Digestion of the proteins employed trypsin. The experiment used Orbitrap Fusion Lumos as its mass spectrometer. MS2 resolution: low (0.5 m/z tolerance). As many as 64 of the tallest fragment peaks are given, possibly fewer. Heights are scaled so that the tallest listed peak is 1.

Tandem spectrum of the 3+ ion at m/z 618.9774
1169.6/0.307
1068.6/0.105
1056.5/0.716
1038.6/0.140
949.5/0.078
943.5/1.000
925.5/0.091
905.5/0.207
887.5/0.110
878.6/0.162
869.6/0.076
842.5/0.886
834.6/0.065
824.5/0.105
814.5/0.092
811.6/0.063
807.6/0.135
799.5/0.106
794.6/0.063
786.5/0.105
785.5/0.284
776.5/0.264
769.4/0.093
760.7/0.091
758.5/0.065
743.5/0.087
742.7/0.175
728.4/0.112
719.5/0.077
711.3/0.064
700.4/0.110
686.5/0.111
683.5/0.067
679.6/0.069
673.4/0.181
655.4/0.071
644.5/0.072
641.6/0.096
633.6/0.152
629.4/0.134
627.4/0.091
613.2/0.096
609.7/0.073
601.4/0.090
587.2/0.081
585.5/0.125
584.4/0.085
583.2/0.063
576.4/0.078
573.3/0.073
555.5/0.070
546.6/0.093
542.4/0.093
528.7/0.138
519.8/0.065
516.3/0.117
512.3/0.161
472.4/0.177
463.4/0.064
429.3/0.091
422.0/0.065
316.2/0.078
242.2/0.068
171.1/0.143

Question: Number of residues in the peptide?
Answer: 18 amino acid residues.

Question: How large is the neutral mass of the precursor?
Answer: Neutral mass = 3 × (m/z − 1.00728) = 1853.910 Da.

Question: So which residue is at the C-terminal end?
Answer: Arginine (R)

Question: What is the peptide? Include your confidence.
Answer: VAAESDLLLTGGTDAHER
Probability: 99%

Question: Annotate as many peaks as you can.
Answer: 171.1 b2, 242.2 b3, 463.4 y9-H2O++, 472.4 y9++, 512.3 y4, 519.8 y10-H2O++, 528.7 y10++, 573.3 b6, 576.4 y11-H2O++, 585.5 y11++, 613.2 parent-H2O+++, 627.4 y5, 686.5 b7, 711.3 y6-NH3, 728.4 y6, 776.5 b16++, 785.5 y7, 786.5 y7 isotope, 799.5 b8, 807.6 y15++, 824.5 y8-H2O, 842.5 y8, 869.6 y17-H2O++, 878.6 y17++, 925.5 y9-H2O, 943.5 y9, 1056.5 y10, 1169.6 y11

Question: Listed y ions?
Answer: y4, y5, y6, y7, y8, y9, y10, y11, y15 and y17.

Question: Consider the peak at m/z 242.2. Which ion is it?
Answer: Ion b3 is the peak at m/z 242.2: the first 3 residues (VAA), charge 1+.

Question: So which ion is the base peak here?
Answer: m/z 943.5 = y9; the last 9 residues (TGGTDAHER), charge 1+.

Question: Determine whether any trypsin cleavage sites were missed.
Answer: None were missed.